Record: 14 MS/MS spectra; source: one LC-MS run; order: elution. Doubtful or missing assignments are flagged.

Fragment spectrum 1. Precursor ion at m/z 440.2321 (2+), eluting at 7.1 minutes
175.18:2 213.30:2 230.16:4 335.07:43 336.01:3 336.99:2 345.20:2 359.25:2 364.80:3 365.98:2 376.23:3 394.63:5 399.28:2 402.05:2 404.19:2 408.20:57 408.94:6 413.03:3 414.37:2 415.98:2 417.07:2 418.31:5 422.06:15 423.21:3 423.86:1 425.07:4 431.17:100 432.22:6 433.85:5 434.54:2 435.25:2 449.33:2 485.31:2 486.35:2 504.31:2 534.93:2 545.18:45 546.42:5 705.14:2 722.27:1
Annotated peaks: no assignments
Proposed sequence: no confident match
Measured neutral mass: 878.450 Da

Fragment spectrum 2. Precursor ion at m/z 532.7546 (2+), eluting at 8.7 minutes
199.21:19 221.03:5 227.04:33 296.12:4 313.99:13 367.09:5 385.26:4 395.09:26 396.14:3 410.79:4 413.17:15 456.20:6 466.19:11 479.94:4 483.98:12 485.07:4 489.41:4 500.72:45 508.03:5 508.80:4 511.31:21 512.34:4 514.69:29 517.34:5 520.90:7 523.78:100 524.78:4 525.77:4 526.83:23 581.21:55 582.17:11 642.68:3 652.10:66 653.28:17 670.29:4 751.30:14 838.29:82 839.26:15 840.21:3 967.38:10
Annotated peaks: no assignments
Proposed sequence: no confident match
Measured neutral mass: 1063.495 Da

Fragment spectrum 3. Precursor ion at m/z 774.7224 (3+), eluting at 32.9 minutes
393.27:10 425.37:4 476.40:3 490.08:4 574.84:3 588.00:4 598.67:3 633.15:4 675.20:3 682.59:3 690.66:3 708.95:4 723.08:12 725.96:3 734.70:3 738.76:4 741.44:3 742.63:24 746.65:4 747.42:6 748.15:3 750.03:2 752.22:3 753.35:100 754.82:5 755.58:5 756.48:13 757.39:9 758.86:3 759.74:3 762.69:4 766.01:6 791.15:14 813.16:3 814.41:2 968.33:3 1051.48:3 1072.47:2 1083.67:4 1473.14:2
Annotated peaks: no assignments
Proposed sequence: not identified
Measured neutral mass: 2321.145 Da

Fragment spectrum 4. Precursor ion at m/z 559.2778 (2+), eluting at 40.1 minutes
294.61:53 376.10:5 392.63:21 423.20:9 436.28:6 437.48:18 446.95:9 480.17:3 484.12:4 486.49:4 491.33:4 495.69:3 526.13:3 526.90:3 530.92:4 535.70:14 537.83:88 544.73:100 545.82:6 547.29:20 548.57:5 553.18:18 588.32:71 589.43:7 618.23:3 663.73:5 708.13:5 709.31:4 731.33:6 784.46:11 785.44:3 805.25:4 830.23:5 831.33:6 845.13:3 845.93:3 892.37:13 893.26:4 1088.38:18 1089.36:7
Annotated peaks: no assignments
Proposed sequence: no peptide assigned
Measured neutral mass: 1116.541 Da

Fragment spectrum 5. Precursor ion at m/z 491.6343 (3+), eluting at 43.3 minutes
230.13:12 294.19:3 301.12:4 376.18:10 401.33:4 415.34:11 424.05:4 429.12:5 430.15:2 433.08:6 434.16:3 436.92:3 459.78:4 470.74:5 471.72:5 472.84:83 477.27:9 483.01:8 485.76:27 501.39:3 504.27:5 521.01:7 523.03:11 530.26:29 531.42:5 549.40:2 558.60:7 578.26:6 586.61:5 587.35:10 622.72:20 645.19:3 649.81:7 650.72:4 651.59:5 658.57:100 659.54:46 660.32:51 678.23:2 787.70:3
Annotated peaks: no assignments
Proposed sequence: no peptide assigned
Measured neutral mass: 1471.881 Da

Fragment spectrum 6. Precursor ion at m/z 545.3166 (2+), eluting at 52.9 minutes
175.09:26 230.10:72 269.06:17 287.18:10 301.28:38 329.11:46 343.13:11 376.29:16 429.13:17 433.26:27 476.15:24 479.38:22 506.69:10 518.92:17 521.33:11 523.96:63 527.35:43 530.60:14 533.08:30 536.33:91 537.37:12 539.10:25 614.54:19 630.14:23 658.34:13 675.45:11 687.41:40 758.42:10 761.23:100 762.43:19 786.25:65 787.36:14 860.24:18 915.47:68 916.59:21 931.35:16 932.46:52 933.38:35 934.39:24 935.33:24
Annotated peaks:
ion	m/z
y(7)	761.23
parent-H2O++	536.33
b(7)	915.47
b(6)	786.25
b(1)	329.11
b(5)	687.41
a(1)	301.28
b(3)	533.08
y(1)	175.09
y(5)-H2O	539.10
b(2)	476.15
b(4)	630.14
b(7) isotope	916.59
b(6) isotope	787.36
Proposed sequence: [TMT6plex]-VFGPGVER 90%
Modifications: a TMT 6/10/11-plex tag on the N-terminus; Formula: C47[13C]4H81N12[15N]O13; Calculated monoisotopic mass: 1088.6181 Da; Bonds covered: 7 of 7; Measured neutral mass: 1088.619 Da

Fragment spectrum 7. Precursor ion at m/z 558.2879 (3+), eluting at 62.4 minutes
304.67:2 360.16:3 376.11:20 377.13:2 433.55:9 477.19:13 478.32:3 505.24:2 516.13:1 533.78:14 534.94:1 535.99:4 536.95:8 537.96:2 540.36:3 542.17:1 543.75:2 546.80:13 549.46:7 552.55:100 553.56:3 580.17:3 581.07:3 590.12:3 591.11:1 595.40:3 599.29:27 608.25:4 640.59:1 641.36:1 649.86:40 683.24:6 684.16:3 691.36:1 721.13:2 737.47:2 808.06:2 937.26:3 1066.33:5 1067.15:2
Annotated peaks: no assignments
Proposed sequence: unidentified
Measured neutral mass: 1671.842 Da

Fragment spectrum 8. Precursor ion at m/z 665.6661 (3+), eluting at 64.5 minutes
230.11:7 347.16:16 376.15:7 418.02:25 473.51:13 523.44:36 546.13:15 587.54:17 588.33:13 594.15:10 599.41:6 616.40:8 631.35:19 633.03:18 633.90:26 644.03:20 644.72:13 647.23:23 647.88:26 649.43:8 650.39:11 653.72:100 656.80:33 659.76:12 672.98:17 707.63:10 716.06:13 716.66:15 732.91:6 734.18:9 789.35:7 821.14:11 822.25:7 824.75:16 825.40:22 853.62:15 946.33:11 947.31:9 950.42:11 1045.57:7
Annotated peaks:
ion	m/z
b(12)++	653.72
y(11)++	523.44
y(13)++	587.54
b(16)++	824.75
y(3)	347.16
y(14)++ or b(12)-H2O++	644.72
parent-H2O+++	659.76
b(8)	950.42
b(4)	650.39
y(11)	1045.57
Proposed sequence: [TMT6plex]-SFEGGDGAGPAMLATGTAR 65%
Measured neutral mass: 1993.976 Da

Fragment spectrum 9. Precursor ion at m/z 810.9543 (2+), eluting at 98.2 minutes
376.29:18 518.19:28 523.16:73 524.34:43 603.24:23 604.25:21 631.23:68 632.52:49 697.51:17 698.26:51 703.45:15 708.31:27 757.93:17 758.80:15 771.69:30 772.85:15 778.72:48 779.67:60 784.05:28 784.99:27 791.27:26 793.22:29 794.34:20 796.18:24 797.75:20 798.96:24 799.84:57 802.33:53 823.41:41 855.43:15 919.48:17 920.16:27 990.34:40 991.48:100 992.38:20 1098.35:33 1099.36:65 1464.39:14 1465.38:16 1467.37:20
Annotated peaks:
ion	m/z
y(2)	523.16
b(5)	631.23
y(7)	990.34
b(10)	1098.35
b(4)	518.19
y(4)-NH3	708.31
a(5)	603.24
Proposed sequence: [TMT6plex]-SSGGLPAPSDFK[TMT6plex] 75%
Measured neutral mass: 1619.894 Da

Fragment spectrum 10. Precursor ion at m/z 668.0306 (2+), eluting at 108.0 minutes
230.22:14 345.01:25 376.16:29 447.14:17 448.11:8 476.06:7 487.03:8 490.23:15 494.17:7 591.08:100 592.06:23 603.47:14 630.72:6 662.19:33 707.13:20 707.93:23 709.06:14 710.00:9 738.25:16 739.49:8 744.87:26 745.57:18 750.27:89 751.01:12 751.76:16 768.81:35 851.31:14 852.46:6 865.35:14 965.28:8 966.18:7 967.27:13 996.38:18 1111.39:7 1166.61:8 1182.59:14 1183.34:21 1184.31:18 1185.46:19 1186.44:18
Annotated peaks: no assignments
Proposed sequence: not identified
Measured neutral mass: 1334.047 Da

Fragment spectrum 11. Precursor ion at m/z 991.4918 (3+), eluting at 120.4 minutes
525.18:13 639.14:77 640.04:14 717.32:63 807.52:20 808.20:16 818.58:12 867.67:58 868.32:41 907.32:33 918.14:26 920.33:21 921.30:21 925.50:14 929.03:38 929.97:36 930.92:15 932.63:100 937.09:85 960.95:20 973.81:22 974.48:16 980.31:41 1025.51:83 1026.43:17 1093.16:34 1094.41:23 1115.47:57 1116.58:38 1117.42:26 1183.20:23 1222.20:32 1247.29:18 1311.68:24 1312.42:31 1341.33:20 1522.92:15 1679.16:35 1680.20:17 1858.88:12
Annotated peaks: no assignments
Proposed sequence: not identified
Measured neutral mass: 2971.454 Da

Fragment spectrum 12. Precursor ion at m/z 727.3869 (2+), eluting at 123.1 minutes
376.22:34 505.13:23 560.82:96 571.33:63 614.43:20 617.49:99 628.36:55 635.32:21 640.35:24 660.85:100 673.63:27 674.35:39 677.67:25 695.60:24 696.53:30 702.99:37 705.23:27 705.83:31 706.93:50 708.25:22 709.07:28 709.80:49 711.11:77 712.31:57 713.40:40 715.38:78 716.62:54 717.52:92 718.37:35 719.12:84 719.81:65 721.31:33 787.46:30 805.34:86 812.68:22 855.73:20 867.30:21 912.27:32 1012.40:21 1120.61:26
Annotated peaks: no assignments
Proposed sequence: no peptide assigned
Measured neutral mass: 1452.759 Da

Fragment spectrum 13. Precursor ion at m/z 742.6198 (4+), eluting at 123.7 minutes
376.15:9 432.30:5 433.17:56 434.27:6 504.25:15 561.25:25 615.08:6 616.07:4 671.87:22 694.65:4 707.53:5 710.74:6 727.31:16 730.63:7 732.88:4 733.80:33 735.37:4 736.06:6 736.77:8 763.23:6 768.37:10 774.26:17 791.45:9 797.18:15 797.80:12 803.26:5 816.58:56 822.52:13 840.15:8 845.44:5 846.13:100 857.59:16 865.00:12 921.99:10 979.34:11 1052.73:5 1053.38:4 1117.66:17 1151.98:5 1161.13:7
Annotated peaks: no assignments
Proposed sequence: no confident match
Measured neutral mass: 2966.450 Da

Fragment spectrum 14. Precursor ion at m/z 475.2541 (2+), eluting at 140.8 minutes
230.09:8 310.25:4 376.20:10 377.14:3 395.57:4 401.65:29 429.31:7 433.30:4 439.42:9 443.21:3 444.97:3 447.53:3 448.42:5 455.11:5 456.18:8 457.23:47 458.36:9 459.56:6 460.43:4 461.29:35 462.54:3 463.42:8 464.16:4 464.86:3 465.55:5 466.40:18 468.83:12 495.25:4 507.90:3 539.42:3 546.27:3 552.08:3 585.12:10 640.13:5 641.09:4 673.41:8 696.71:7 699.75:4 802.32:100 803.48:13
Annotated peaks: no assignments
Proposed sequence: not identified
Measured neutral mass: 948.494 Da

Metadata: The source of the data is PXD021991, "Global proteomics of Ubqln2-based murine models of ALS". The study covers Homo sapiens and Mus musculus. Urea lysis, reduction/alkylation, methanol-chloroform precipitation, LysC/trypsin digestion, TMT10-plex labelling, basic-pH reversed-phase fractionation (12 fractions), nanoLC C18 with SPS-MS3 on an Orbitrap Fusion. Experimental condition: material: hippocampus; tmt channels: Ubqln2 knockout and wild type littermates mixed; method: TMT10-plex SPS-MS3, Orbitrap Fusion; fraction: 9. Peptides were generated by digestion with trypsin. The fragments were produced by CID. Expect fragment mass errors of up to 0.5 m/z.